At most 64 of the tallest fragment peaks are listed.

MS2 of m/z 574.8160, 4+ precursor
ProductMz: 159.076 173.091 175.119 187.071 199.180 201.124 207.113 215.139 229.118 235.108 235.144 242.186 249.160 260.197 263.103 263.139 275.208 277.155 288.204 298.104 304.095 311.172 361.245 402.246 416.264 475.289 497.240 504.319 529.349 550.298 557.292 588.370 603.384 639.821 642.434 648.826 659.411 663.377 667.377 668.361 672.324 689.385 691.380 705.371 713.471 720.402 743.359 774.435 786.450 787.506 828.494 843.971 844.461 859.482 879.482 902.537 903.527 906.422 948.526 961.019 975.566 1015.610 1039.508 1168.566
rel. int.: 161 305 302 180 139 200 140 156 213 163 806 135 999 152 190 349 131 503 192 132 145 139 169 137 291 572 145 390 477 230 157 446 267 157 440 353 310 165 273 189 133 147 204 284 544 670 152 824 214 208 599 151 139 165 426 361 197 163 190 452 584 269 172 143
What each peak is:
y2: 260.197
y3: 361.245
y4: 475.289
y5: 588.370
y6: 659.411
y7: 774.435
b2: 242.186
b4: 504.319
b5: 667.377
b9: 1039.508
b11^2: 648.826
b12^2: 705.371
b6-H2O: 720.402
b11-H2O^2: 639.821
int YVYA: 497.240
Suggested sequence: KLYVYADGEKEIIDAINTLK
Posterior probability: 99%
Molecular formula: C105H170N24O33; Precursor error: -0.6 ppm; Matched intensity: 27%; Bonds covered: 12 of 19; Measured neutral mass: 2295.235 Da

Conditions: Sample species: Maribacter sp. MAR_2009_72. The study asks how particle-associated Maribacter strains degrade laminarin without a canonical polysaccharide utilization locus. Maribacter sp. MAR_2009_72 was grown on limiting casamino acids alone or with added laminarin, glucose or galactose, in triplicate cultures, and whole-cell proteomes were compared. Conditions of this sample: strain: MAR_2009_72 (DSM 29384); material: cells; medium: HaHa_100V with 0.3 g/L casamino acids; treatment: galactose; dose: 2 g/L; time: harvest at OD600 0.25. Proteolysis was carried out with trypsin. The measurements used Q Exactive HF as the mass spectrometer and HCD for fragmentation.